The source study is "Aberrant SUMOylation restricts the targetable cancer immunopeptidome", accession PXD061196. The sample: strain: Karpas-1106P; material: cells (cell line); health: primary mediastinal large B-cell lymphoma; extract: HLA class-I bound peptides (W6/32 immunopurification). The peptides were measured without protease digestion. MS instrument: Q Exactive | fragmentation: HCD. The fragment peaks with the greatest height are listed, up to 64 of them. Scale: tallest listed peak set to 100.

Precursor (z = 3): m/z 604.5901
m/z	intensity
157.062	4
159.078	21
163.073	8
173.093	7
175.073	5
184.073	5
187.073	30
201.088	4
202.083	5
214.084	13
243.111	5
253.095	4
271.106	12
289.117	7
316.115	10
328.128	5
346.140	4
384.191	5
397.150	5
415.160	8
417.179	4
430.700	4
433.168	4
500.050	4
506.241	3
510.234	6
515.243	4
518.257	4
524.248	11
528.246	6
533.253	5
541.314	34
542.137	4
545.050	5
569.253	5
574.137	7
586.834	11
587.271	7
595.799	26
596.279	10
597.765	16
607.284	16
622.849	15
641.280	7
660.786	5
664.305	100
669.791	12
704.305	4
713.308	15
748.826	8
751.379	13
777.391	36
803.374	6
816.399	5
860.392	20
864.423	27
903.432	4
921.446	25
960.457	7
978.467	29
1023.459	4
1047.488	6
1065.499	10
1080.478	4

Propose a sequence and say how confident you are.
GEEASGSGGGYGGGSGKSSHS
Estimated confidence: 0.99

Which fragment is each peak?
{"243.111": "y(2)", "417.179": "y(4)", "803.374": "y(9)", "860.392": "y(10)", "430.700": "y(10)(2+)", "1023.459": "y(11)", "1080.478": "y(12)", "569.253": "y(13)(2+)", "597.765": "y(14)(2+)", "641.280": "y(15)(2+)", "669.791": "y(16)(2+)", "713.308": "y(17)(2+)", "748.826": "y(18)(2+)", "187.073": "b(2)", "316.115": "b(3)", "528.246": "y(5)-NH3", "660.786": "y(16)-H2O(2+)", "704.305": "y(17)-H2O(2+)", "159.078": "a(2)", "184.073": "internal GSG-H2O", "202.083": "internal GSG", "289.117": "internal SGSG"}

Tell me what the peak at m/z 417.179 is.
The peak at m/z 417.179 is the ion y(4), which here means the last 4 residues (SSHS), charge 1+.